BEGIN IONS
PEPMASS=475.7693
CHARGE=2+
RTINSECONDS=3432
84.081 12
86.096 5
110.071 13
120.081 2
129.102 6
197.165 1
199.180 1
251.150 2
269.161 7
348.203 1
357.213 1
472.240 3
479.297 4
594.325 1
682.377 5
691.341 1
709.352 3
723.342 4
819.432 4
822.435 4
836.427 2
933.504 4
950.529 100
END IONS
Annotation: {"950.529": "prec", "110.071": "H immonium", "84.081": "K-NH3 immonium", "269.161": "y2", "682.377": "b6", "86.096": "L/I immonium", "822.435": "y7", "819.432": "b7", "479.297": "y4", "709.352": "y6", "472.240": "b4", "251.150": "y2-H2O", "594.325": "y5", "691.341": "y6-H2O", "357.213": "b3", "348.203": "internal PLH"}
Putative peptide: KLDDPLHL
ID confidence: near certain, 99%
Modified residues: none
Molecular formula: C43H71N11O13
Precursor error: +0.8 ppm
Bonds covered: 6 of 7
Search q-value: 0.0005
Source protein: Huntingtin-interacting protein 1-related protein (HIP1R, O75146)
Protein's organism: Homo sapiens
Residues the ladder does not order: P5-L6

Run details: The sample comes from Homo sapiens. The sample: run type: fraction series; strain: SK-N-MC expressing HLA-A*02:01; material: cells; health: Ewing sarcoma; treatment: untreated; extract: HLA class I peptides (bb7.2 immunoprecipitation); fraction: 3. The analysis was done without digesting the sample with a protease. Note that the instrument was Orbitrap Fusion.